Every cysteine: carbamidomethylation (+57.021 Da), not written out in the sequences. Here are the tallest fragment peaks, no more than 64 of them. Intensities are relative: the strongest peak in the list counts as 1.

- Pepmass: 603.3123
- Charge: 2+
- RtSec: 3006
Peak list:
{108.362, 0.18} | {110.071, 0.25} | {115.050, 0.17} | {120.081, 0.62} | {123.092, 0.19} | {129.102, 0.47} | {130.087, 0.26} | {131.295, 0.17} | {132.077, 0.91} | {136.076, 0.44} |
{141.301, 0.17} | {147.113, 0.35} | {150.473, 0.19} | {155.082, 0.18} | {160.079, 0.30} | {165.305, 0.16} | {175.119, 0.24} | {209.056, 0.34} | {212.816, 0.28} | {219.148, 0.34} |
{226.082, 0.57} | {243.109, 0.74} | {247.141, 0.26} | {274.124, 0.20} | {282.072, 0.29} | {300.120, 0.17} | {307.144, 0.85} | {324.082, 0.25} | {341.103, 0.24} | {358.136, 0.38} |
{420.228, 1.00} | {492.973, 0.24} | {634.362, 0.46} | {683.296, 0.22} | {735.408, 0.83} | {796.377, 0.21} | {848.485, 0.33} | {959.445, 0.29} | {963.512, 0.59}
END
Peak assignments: y1-H2O 129.102 | y1-NH3 130.087 | y1 147.113 | b2-NH3 226.082 | b2 243.109 | int. LC 274.124 | y2 307.144 | b3 358.136 | y3 420.228 | y5 634.362 | y6 735.408 | y7 848.485 | y8 963.512
Putative peptide: NQDLTTILCK [0.99]
Intensity explained: 49% | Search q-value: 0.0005

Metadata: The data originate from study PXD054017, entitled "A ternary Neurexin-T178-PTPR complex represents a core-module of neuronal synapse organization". Species listed for the study: Mus musculus and Rattus norvegicus. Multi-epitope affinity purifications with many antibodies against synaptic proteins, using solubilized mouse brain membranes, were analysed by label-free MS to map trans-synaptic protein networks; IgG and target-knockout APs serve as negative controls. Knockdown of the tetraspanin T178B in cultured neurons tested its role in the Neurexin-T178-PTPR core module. Sample conditions: genotype: T178B knockdown (shRNA); treatment: affinity purification with anti-PTPRS; method: Q Exactive HF-X, HCD top25. The peptides result from digestion with trypsin.